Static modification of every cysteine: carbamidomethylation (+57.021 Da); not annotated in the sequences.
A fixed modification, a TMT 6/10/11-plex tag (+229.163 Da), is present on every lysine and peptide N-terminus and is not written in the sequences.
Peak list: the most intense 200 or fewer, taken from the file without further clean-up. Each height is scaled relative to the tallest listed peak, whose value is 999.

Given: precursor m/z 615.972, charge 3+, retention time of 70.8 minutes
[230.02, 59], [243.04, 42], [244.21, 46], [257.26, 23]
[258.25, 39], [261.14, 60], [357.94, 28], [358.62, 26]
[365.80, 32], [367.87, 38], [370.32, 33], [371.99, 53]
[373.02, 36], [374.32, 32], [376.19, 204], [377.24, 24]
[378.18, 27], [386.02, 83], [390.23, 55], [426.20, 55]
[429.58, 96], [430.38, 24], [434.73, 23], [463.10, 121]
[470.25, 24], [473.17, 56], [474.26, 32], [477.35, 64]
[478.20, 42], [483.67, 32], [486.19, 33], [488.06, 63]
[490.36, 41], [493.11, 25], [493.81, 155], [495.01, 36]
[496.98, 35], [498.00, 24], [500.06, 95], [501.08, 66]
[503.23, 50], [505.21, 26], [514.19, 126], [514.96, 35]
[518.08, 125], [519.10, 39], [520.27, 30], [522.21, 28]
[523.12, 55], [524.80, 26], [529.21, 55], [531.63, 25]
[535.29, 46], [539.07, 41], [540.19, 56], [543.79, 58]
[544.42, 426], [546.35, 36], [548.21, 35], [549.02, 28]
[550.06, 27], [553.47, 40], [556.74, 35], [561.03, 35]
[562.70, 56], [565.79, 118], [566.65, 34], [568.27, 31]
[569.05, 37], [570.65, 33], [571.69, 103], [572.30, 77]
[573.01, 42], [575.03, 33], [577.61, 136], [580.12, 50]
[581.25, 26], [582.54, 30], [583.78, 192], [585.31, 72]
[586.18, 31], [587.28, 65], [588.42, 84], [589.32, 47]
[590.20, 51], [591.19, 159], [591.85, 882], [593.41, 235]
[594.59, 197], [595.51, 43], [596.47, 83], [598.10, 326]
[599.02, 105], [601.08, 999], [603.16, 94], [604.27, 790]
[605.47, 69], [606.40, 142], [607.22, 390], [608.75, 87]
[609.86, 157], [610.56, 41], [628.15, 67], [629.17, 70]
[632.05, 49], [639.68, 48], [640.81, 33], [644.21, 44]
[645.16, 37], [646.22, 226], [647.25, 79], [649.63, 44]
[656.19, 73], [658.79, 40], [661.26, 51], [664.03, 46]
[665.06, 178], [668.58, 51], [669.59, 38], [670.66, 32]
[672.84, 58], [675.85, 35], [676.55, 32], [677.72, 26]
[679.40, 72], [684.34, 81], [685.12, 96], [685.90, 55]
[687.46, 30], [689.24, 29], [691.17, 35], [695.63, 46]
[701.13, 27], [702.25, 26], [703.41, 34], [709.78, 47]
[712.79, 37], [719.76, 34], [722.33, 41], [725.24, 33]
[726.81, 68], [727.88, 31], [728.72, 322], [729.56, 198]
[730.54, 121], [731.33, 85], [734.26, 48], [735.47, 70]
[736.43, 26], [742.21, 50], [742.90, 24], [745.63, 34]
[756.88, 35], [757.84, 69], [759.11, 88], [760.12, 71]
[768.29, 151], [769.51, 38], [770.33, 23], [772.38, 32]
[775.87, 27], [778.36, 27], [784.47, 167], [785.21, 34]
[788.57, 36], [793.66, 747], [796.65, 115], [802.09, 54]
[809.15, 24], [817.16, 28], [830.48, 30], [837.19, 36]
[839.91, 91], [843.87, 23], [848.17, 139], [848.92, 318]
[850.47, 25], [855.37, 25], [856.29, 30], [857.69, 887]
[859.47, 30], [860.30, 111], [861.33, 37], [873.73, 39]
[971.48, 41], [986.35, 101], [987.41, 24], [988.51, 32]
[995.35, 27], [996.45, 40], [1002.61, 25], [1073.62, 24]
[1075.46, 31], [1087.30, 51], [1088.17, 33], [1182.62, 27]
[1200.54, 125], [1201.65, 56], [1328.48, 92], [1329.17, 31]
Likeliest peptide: EEELQQTLQQEQN
Est. probability: 0.90
Modified residues: only the fixed ones | Molecular formula: C73[13C]4H125N20[15N]O31 | Monoisotopic mass: 1844.8955 Da | Matched intensity: 34% | Backbone bonds with an ion: 8 of 12 | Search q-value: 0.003 | Source protein: Plectin (Plec, Q9QXS1) | Peptide ends: one end was not made by the enzyme | Stretches of unproven order: E1-Q5
Ions assigned:
- b8²⁺, 601.08
- b12²⁺, 857.69
- b8-H2O²⁺, 591.85
- b11²⁺, 793.66
- b7²⁺, 544.42
- b10²⁺, 728.72
- y5, 646.22
- b9²⁺, 665.06
- b11-H2O²⁺, 784.47
- b6²⁺, 493.81
- b8, 1200.54
- y4, 518.08
- y7, 860.30
- b6, 986.35
- y5 M+1, 647.25
- y2, 261.14
- b8 M+1, 1201.65
- y3, 390.23
- y4 M+1, 519.10
- y7 M+1, 861.33
- y8, 988.51
- b6 M+1, 987.41

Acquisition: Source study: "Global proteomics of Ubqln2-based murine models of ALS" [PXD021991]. The study covers Homo sapiens and Mus musculus. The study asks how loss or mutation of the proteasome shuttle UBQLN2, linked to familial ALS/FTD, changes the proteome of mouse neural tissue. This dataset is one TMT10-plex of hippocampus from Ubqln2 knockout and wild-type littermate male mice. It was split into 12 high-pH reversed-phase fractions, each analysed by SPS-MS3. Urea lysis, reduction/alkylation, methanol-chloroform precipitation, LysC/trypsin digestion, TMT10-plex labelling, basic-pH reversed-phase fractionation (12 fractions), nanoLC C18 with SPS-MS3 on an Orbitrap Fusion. Conditions of this sample: material: hippocampus; tmt channels: Ubqln2 knockout and wild type littermates mixed; method: TMT10-plex SPS-MS3, Orbitrap Fusion; fraction: 4. Enzyme: trypsin. Fragmentation method: CID. The fragment scans are low resolution (about ±0.5 m/z).